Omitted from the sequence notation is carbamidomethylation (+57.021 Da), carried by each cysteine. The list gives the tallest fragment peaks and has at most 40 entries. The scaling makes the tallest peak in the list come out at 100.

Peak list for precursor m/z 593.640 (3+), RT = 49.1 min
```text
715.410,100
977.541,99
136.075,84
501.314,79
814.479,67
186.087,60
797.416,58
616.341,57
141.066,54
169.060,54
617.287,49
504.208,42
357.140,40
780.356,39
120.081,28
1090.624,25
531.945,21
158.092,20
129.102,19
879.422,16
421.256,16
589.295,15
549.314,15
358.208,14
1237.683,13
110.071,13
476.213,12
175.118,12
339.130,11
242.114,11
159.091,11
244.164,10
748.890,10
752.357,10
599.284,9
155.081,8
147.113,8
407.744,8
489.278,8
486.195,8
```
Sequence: ANPGSDFIYVVDTRPK, probability 99%
Modifications: none; Chemical formula: C80H123N21O25; Theoretical neutral mass: 1777.8999 Da; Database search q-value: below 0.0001; Measured neutral mass: 1777.898 Da; Order not shown by the fragments: A1-N2, G4-D6, T13-R14
Peak labels:
mz,ion
120.081,immonium F
129.102,y1-H2O
136.075,immonium Y
147.113,y1
155.081,int(PG)
158.092,a2
169.060,b2-NH3
186.087,b2
242.114,int(PGS)
244.164,y2
357.140,int(PGSD)
358.208,y6 2+
407.744,y7 2+
489.278,y8 2+
501.314,y4
504.208,int(PGSDF)
531.945,y14 3+
616.341,y5
715.410,y6
748.890,y13 2+
797.416,y14 2+
814.479,y7
977.541,y8
1090.624,y9
1237.683,y10

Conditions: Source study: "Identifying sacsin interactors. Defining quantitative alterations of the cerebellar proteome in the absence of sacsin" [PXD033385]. Organisms in this study: Homo sapiens and Mus musculus. Conditions of this sample: strain: C57BL/6; material: cerebellum; genotype: Sacs knockout; extract: whole tissue lysate (8 M urea); method: Orbitrap Exploris 480. The digest was prepared with trypsin. Fragmentation = HCD.